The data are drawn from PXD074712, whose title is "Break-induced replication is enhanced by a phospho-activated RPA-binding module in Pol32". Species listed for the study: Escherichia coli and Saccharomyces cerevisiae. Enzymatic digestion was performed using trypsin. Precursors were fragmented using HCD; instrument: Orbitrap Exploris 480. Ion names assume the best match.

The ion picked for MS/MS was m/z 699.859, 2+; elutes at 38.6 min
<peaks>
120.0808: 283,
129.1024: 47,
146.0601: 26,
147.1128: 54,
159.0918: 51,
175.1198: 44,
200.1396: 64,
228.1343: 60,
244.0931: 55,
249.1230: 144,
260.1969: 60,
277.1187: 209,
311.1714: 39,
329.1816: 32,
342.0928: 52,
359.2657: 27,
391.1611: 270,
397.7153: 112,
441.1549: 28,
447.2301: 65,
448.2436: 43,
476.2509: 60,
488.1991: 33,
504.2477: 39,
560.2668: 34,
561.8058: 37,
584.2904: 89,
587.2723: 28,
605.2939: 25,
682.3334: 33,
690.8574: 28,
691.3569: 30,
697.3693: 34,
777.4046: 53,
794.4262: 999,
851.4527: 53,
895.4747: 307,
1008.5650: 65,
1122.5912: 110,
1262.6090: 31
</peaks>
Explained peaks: 794.4262 [y7+], 895.4747 [y8+], 120.0808 [imm(F)], 391.1611 [b3+], 277.1187 [b2+], 249.1230 [a2+], 397.7153 [y7++], 1122.5912 [y10+], 584.2904 [y5+], 447.2301 [y4+], 1008.5650 [y9+], 200.1396 [int. NL-CO], 228.1343 [int. NL], 476.2509 [a4+], 244.0931 [int. EN], 777.4046 [y7-NH3+], 175.1198 [y1+], 448.2436 [y8++], 504.2477 [b4+], 311.1714 [int. NLT-H2O], 561.8058 [y10++], 697.3693 [y6+], 329.1816 [int. NLT], 691.3569 [parent-NH3++], 587.2723 [b5-H2O+], 690.8574 [parent-H2O++], 605.2939 [b5+]
Hits:
1) FENLTPLHANSR (0.99)
Molecular formula: C61H95N19O19
Monoisotopic mass: 1397.7052 Da
Intensity explained: 86%
Backbone bonds with an ion: 8 of 11
Source protein: Transcription termination factor Rho (rho, P0AG32)
Position in protein: 133-144
Termini: one end was not made by the enzyme
Order not shown by the fragments: F1-E2, A9-S11